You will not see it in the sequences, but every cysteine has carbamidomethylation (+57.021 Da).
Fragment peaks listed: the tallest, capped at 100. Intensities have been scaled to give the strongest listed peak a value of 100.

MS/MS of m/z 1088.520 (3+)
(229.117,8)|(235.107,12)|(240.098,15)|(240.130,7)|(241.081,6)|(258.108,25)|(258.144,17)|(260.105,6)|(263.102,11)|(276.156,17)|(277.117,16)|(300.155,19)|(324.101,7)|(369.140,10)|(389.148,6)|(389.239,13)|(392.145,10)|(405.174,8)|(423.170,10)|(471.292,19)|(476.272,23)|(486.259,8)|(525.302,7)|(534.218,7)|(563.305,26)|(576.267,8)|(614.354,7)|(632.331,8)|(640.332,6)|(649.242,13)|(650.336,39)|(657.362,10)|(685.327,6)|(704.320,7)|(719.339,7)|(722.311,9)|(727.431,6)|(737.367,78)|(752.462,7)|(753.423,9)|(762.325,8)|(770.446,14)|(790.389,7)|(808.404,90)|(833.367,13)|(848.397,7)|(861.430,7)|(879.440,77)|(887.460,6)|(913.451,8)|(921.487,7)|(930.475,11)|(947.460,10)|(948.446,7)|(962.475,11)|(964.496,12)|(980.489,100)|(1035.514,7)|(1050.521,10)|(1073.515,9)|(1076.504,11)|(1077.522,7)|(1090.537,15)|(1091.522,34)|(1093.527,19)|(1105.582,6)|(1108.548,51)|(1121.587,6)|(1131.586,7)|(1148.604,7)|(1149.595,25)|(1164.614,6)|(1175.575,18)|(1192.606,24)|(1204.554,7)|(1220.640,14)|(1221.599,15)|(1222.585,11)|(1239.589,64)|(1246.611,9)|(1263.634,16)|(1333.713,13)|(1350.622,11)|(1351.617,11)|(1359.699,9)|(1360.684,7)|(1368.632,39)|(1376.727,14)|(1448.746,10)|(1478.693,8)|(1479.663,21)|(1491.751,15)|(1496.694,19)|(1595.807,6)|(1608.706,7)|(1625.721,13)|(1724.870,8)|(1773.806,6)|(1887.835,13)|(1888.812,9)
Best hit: DIKEK(carb)LCYVALDFEQEMQTAASSSSLEK, probability 85%; DIK(carb)EKLCYVALDFEQEMQTAASSSSLEK, probability 5%
Same sequence; the site is what is uncertain.
Chemical formula: C139H223N35O51S2; Theoretical neutral mass: 3262.5374 Da; Share of listed intensity explained: 76%; Cleavages seen: 24 of 27; Order not shown by the fragments: D1-I2, K3-E4, E27-K28
Explained peaks, taking the likeliest candidate: 980.489 -> y10 | 808.404 -> y8 | 737.367 -> y7 | 879.440 -> y9 | 1239.589 -> y12 | 1108.548 -> y11 | 650.336 -> y6 | 1368.632 -> y13 | 1091.522 -> y11-17 | 563.305 -> y5 | 258.108 -> internal EQ | 1192.606 -> b9 | 476.272 -> y4 | 1479.663 -> y14-17 | 1496.694 -> y14 | 1093.527 -> b8 | 300.155 -> internal ALD | 1175.575 -> b9-17 | 258.144 -> y2-18 | 276.156 -> y2 | 1263.634 -> b10 | 277.117 -> internal FE | 240.098 -> internal EQ-18 | 1491.751 -> b12 | 1090.537 -> y11-18 | 770.446 -> b6 | 1376.727 -> b11 | 389.239 -> y3 | 1625.721 -> y15 | 1887.835 -> y17 | 235.107 -> internal DF-28 | 930.475 -> b7 | 962.475 -> y10-18 | 263.102 -> internal DF | 1076.504 -> b8-17 | 1351.617 -> y13-17 | 1350.622 -> y13-18 | 392.145 -> internal DFE | 423.170 -> internal CYV | 657.362 -> b5 | 1246.611 -> b10-17 | 1359.699 -> b11-17 | 753.423 -> b6-17 | 632.331 -> b10^2 | 405.174 -> internal FEQ | 486.259 -> b4 | 229.117 -> b2 | 1478.693 -> y14-18 | 913.451 -> b7-17 | 1608.706 -> y15-17 | 790.389 -> y8-18 | 324.101 -> internal CY | 534.218 -> internal FEQE | 861.430 -> y9-18 | 1164.614 -> a9 | 389.148 -> internal QEM | 640.332 -> b5-17 | 260.105 -> internal MQ

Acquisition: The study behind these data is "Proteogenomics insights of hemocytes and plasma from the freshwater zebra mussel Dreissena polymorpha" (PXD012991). The sample is from Dreissena polymorpha. Cleaved with trypsin. Mass spectrometer: Q Exactive.